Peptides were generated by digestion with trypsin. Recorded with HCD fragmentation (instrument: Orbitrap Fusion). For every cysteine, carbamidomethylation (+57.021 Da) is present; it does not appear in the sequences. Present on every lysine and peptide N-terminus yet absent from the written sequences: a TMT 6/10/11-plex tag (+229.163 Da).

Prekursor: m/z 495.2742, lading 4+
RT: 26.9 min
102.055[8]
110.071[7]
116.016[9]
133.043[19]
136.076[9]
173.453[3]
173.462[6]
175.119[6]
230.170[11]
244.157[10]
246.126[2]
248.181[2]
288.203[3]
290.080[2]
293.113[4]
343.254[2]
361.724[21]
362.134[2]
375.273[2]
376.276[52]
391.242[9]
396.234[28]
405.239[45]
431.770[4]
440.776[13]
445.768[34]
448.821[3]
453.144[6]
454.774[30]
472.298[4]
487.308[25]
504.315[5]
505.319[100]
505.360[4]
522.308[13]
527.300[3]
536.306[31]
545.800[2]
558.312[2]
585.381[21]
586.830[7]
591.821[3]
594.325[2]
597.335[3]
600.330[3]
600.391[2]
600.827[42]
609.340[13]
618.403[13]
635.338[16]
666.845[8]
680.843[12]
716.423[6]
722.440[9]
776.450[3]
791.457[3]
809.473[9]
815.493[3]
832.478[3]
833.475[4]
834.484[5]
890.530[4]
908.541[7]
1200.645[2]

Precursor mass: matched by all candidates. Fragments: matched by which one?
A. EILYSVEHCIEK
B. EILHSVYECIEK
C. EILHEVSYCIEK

B, EILHSVYECIEK. Matched b and y ions: 8 for A, 15 for B and 10 for C.

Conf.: 98%
Fragment assignments: 102.055: Imm-E | 110.071: Imm-H | 133.043: Imm-C(cam) | 136.076: Imm-Y | 230.170: whole tag | 244.157: y2-H2O²⁺ | 290.080: internal EC | 293.113: internal YE | 361.724: b4²⁺ | 376.276: y1 | 396.234: b5-H2O²⁺ | 405.239: b5²⁺ | 445.768: b6-H2O²⁺ | 453.144: internal YEC | 454.774: b6²⁺ | 472.298: b2 | 487.308: y2-H2O | 505.319: y2 | 527.300: b7-H2O²⁺ | 536.306: b7²⁺ | 585.381: b3 | 591.821: b8-H2O²⁺ | 600.391: y3-H2O | 600.827: b8²⁺ | 618.403: y3 | 680.843: b9²⁺ | 722.440: b4 | 791.457: b5-H2O | 809.473: b5 | 890.530: b6-H2O | 908.541: b6 | 1200.645: b8